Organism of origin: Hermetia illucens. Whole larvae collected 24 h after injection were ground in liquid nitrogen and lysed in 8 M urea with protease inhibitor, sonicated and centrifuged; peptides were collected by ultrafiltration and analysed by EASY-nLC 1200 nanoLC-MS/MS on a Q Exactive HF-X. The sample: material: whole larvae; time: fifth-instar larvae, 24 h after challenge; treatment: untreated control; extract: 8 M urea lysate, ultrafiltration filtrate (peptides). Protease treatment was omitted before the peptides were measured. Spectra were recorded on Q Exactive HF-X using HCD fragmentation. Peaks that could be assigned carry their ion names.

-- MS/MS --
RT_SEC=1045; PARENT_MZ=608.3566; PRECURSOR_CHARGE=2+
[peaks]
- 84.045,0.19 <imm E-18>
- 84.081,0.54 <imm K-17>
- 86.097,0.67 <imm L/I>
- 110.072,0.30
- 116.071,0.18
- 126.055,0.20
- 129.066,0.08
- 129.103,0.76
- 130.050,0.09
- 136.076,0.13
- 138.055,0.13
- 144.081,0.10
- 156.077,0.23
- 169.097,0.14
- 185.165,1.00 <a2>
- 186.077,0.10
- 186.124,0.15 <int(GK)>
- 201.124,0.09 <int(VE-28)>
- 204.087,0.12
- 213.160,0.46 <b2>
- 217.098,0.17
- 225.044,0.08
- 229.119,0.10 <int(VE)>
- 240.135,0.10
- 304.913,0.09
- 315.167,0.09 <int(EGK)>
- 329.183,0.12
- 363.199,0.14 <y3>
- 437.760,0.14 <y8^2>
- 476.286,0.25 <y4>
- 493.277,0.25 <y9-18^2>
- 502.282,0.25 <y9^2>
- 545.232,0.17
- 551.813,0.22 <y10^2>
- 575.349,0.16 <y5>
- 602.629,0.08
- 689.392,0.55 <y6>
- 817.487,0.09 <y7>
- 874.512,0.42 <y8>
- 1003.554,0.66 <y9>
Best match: LVEGKNVITRS
Match probability: 0.99
Elemental formula: C52H94N16O17; Precursor error: +0.3 ppm; Matched intensity: 66%